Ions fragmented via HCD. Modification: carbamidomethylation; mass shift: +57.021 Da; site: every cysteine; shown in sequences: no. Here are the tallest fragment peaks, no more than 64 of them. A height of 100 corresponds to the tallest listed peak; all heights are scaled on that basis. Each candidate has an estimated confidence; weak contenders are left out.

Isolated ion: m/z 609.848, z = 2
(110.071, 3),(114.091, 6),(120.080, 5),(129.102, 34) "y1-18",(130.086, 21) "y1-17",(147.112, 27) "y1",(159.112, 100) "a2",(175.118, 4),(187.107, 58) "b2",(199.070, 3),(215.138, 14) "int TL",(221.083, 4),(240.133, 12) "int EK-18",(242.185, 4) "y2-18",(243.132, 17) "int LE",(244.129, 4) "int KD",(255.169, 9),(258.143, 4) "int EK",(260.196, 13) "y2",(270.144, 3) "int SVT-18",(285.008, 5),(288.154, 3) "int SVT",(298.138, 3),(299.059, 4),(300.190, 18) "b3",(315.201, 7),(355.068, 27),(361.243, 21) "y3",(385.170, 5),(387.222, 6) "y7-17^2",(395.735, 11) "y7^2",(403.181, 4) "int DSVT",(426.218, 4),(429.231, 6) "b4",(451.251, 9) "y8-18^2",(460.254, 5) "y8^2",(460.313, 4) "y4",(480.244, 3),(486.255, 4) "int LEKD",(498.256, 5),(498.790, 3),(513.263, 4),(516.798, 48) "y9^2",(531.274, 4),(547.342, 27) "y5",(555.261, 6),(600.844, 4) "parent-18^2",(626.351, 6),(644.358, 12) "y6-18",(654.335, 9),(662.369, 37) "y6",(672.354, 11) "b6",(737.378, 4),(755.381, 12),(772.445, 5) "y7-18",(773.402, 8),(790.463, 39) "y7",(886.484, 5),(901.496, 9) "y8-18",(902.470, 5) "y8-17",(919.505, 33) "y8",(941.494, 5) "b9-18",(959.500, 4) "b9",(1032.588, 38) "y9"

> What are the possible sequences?
SVLEKDSVTLK, probability 99%

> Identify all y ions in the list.
y1, y2, y3, y4, y5, y6, y7, y8 and y9.

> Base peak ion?
The ion at m/z 159.112 is a2, corresponding to the first 2 residues (SV), charge 1+, minus CO.